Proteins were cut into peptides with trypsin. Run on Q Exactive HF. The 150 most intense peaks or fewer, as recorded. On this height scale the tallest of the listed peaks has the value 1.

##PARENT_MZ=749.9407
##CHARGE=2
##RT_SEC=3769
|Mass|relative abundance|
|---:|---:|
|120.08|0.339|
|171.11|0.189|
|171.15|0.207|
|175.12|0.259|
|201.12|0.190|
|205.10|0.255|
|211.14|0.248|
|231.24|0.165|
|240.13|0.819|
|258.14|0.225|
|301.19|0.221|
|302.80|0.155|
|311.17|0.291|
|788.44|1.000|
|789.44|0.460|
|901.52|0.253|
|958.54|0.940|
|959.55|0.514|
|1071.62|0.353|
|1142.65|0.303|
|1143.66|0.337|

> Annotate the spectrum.
imm. F (120.08); internal VA (171.11); y1 (175.12); internal TV (201.12); internal LP (211.14); b3-H2O (240.13); b3 (258.14); y7 (788.44); y7 13C (789.44); y8 (901.52); y9 (958.54); y9 13C (959.55); y10 (1071.62); y11 (1142.65)

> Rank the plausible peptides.
GTVVAIGLPANAFLR
Confidence: very strong, 99%

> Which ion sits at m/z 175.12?
m/z 175.12 is due to y1, that is, the last residue (R), charge 1+.